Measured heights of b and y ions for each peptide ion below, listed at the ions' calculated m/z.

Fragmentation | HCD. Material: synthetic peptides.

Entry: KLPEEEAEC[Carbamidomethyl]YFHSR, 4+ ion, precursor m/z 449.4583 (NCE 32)
175.119	61	y1+
200.109	8	y3++
242.186	18	b2+
262.151	39	y2+
273.643	2	y4++
290.462	6	y6+++
339.239	3	b3+
355.174	26	y5++
399.206	61	b7++
399.210	61	y3+
435.190	63	y6++
468.282	17	b4+
499.711	6	y7++
518.549	7	y12+++
535.230	33	y8++
546.278	69	y4+
597.324	22	b5+
599.751	8	y9++
625.274	8	b10++
664.272	2	y10++
709.342	53	y5+
726.367	10	b6+
797.404	100	b7+
869.372	31	y6+

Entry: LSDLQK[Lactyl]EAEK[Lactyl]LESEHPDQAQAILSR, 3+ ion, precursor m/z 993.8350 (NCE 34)
175.119	39	y1+
201.123	27	b2+
262.151	11	y2+
316.150	62	b3+
375.235	12	y3+
429.234	11	b4+
559.356	10	y5+
618.328	12	y11++
758.452	8	y7+
790.887	9	y14++
847.429	15	y15++
872.928	6	b14++
886.510	17	y8+
947.487	19	y16++
1001.537	7	y9+
1012.008	7	y17++
1047.527	22	y18++
1098.590	100	y10+
1112.048	28	y19++
1212.106	19	y20++
1235.649	30	y11+
1364.692	26	y12+
1451.724	17	y13+
1580.766	10	y14+

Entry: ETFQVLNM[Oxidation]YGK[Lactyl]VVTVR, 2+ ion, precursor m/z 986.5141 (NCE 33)
175.119	100	y1+
231.098	32	b2+
274.187	17	y2+
375.235	85	y3+
474.303	43	y4+
506.225	49	b4+
573.372	35	y5+
605.293	24	b5+
830.509	48	y7+
993.573	47	y8+

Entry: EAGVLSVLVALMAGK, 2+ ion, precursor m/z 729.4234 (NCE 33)
147.113	75	y1+
201.087	65	b2+
258.108	100	b3+
275.171	70	y3+
357.177	36	b4+
406.212	97	y4+
519.296	48	y5+
590.333	76	y6+